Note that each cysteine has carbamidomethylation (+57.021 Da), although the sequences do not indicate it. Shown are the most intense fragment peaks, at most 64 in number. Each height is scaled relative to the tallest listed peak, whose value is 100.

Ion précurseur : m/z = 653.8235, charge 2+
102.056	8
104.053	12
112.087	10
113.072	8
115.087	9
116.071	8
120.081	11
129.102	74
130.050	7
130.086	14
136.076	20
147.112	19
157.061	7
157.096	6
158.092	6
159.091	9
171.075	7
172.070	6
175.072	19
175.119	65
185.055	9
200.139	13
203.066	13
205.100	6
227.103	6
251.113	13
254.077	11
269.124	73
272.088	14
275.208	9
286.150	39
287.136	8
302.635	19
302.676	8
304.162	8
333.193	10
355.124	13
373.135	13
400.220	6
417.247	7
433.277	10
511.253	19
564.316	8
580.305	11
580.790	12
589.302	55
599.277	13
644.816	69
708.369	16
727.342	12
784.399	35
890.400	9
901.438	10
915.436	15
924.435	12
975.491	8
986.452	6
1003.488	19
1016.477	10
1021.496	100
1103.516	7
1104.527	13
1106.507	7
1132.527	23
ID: ERPSEQYLER
Estimated confidence: 99%
Modified residues: none
Calculated mass: 1305.6313 Da
Precursor error: +0.9 ppm
Intensity explained: 58%
Cleavages seen: 8 of 9
Observed mass: 1305.632 Da
Interpreted peaks: {"1021.496": "y(8)", "269.124": "b(2)-NH3", "644.816": "precursor-H2O++", "175.119": "y(1)", "589.302": "y(9)++", "286.150": "b(2)", "1132.527": "b(9)", "136.076": "Y immonium", "511.253": "y(8)++", "1003.488": "b(8)", "708.369": "y(5)", "1104.527": "a(9)", "599.277": "b(5)", "727.342": "b(6)", "580.790": "y(9)-NH3++", "924.435": "y(7)", "580.305": "y(4)", "112.087": "R-NH3 immonium", "890.400": "b(7)", "102.056": "a(1)", "287.136": "y(2)-NH3", "304.162": "y(2)", "975.491": "a(8)", "417.247": "y(3)", "986.452": "b(8)-NH3", "400.220": "y(3)-NH3", "158.092": "y(1)-NH3"}
Probably co-isolated: DSSTMGYMSAKK/2 at m/z 653.29, with y(1) 147.112, b(2) 203.066, y(2) 275.208, y(4) 433.277, y(5) 564.316, y(7) 784.399, y(10) 1103.516

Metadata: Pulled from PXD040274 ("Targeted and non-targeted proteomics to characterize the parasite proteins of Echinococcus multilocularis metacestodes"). The analysed material came from Echinococcus multilocularis. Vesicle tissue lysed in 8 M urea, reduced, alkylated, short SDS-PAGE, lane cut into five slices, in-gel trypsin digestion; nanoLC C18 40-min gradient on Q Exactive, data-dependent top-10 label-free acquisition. Recorded for this sample: material: metacestode vesicle tissue; method: nanoLC C18, Q Exactive, data-dependent label-free. Proteolysis was carried out with trypsin. The peptide ions were fragmented by HCD.